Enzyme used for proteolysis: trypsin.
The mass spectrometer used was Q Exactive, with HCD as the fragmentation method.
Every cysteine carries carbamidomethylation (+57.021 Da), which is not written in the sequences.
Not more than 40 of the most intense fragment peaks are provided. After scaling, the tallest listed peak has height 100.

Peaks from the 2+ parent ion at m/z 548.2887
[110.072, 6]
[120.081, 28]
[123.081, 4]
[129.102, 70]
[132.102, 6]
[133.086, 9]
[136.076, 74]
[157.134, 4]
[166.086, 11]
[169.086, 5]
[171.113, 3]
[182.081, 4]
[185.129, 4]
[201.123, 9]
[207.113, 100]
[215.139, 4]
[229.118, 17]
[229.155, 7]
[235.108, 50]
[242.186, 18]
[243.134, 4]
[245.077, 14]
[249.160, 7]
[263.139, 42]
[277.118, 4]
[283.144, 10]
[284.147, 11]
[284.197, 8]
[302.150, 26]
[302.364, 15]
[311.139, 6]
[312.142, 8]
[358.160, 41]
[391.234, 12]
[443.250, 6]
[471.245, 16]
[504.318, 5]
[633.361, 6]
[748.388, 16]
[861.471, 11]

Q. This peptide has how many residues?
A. 9 residues long.

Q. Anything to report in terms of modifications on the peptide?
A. No, none.

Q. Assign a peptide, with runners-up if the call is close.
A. {"AYLDELKPF": 0.99}

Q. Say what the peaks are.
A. 207.113 -> a2; 136.076 -> immonium Y; 235.108 -> b2; 263.139 -> y2; 358.160 -> LDE internal; 120.081 -> immonium F; 242.186 -> LK internal; 229.118 -> LD internal; 748.388 -> y6; 471.245 -> LDEL internal; 245.077 -> DE internal; 391.234 -> y3; 861.471 -> y7; 166.086 -> y1; 201.123 -> LD-CO internal; 633.361 -> y5; 504.318 -> y4; 215.139 -> EL-CO internal; 243.134 -> EL internal

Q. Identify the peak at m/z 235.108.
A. Ion b2 is the peak at m/z 235.108: the first 2 residues (AY), charge 1+.

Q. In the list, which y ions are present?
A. y1, y2, y3, y4, y5, y6 and y7.

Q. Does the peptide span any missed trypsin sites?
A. No site was missed.